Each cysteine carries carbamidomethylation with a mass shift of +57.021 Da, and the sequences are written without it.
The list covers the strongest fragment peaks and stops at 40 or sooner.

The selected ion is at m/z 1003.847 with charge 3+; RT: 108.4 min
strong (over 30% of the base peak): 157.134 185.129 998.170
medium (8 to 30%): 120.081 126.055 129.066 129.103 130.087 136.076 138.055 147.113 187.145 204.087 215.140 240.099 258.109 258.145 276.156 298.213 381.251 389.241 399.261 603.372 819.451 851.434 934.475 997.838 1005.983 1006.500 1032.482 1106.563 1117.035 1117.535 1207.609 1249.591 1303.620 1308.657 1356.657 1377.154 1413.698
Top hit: AIITINEHLHQTNSETTTADSETILEK (99%)
Chemical formula: C127H209N35O49
Calculated monoisotopic mass: 3008.4938 Da
Matched intensity: 68%
Cleavages seen: 13 of 26
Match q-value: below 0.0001
From protein: Titin-like protein (Bmtitin1, Q8T102)
Residues: 1950-1976
Order not shown by the fragments: A1-I2, N6-E15, T18-A19, S21-E22, T23-I24
Ions assigned: 147.113 y1 +K, 276.156 y2 +E, 389.241 y3 +L, 603.372 y5 +TI, 819.451 y7 +SE, 934.475 y8 +D, 1106.563 y10 +TA, 1207.609 y11 +T, 1308.657 y12 +T, 1249.591 y22++, 1356.657 y24++ +TI, 185.129 b2 +AI, 298.213 b3 +I, 399.261 b4 +T, 851.434 b15++, 129.103 y1-H2O, 130.087 y1-NH3, 258.145 y2-H2O, 381.251 b4-H2O, 157.134 a2, 997.838 precursor-H2O+++, 998.170 precursor-NH3+++, 187.145 IT-CO internal, 215.140 IT internal

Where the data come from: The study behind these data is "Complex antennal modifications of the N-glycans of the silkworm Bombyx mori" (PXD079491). Sample from Bombyx mori. Silkworm proteins, HILIC-enriched and trypsin-digested in solution (or gel bands in-gel digested), run on an Ultimate 3000 nano-HPLC with PepMap precolumn and a Q Exactive HF by LC-MS/MS. Cleavage enzyme: trypsin. Instrument used: Q Exactive HF. Fragmentation used: HCD.